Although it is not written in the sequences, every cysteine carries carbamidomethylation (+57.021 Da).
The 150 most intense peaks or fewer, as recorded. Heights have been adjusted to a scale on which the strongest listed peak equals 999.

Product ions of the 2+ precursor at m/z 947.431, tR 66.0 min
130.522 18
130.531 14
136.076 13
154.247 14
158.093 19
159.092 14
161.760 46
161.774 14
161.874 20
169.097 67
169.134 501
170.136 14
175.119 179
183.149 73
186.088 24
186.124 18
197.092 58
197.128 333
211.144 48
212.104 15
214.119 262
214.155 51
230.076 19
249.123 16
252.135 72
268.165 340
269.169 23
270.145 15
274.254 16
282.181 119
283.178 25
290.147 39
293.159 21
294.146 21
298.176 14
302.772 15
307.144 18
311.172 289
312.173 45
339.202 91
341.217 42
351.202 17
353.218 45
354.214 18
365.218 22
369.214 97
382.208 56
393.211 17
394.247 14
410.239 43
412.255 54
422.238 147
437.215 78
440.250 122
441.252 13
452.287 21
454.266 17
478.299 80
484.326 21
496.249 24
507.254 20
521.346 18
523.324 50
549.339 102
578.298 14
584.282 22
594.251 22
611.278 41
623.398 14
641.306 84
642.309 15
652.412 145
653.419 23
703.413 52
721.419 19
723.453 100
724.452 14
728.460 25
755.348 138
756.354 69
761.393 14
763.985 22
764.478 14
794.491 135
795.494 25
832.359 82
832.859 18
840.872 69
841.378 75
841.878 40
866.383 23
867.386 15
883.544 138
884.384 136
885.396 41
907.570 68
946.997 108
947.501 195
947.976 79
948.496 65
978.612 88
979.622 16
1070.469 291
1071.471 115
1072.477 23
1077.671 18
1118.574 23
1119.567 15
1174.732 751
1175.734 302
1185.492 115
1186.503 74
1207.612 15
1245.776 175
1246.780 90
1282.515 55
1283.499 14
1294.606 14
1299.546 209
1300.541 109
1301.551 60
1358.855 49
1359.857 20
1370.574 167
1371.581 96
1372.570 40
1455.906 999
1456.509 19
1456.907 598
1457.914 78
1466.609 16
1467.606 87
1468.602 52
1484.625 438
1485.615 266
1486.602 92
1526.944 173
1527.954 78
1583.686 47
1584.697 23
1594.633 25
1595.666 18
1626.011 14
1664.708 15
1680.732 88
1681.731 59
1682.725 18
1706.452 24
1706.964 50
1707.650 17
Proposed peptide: VNPVNANDWENGFFDR, near certain, 99%
Mods: none
Formula: C84H116N24O27
Calculated mass: 1892.8442 Da
Bond coverage: 14 of 15
Protein match: Acetyl-CoA carboxylase, isoform A (Acc, A1Z784)
Stretches of unproven order: V1-N2
What each peak is:
| m/z | ion |
|---|---|
| 158.093 | y1-NH3 |
| 159.092 | imm W |
| 175.119 | y1 |
| 186.124 | a2 |
| 197.092 | b2-NH3 |
| 214.119 | b2 |
| 283.178 | a3 |
| 290.147 | y2 |
| 293.159 | b3-H2O |
| 294.146 | b3-NH3 |
| 311.172 | b3 |
| 312.173 | b3+i |
| 382.208 | PVNA internal |
| 393.211 | b4-NH3 |
| 410.239 | b4 |
| 437.215 | y3 |
| 496.249 | PVNAN internal |
| 507.254 | b5-NH3 |
| 578.298 | b6-NH3 |
| 584.282 | y4 |
| 611.278 | PVNAND internal |
| 641.306 | y5 |
| 642.309 | y5+i |
| 755.348 | y6 |
| 756.354 | y6+i |
| 832.359 | y14-NH3²⁺ |
| 832.859 | y14-NH3²⁺+i |
| 840.872 | y14²⁺ |
| 841.378 | y14²⁺+i |
| 841.878 | y14²⁺+2i |
| 866.383 | y7-H2O |
| 867.386 | y7-H2O+i |
| 884.384 | y7 |
| 1070.469 | y8 |
| 1071.471 | y8+i |
| 1072.477 | y8+2i |
| 1185.492 | y9 |
| 1186.503 | y9+i |
| 1282.515 | y10-NH3 |
| 1299.546 | y10 |
| 1300.541 | y10+i |
| 1301.551 | y10+2i |
| 1370.574 | y11 |
| 1371.581 | y11+i |
| 1466.609 | y12-H2O |
| 1467.606 | y12-NH3 |
| 1468.602 | y12-NH3+i |
| 1484.625 | y12 |
| 1583.686 | y13 |
| 1584.697 | y13+i |
| 1680.732 | y14 |
| 1681.731 | y14+i |
| 1682.725 | y14+2i |

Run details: Sample source (organism): Drosophila melanogaster. The proteins underwent trypsin digestion. Measured on Q Exactive HF (HCD).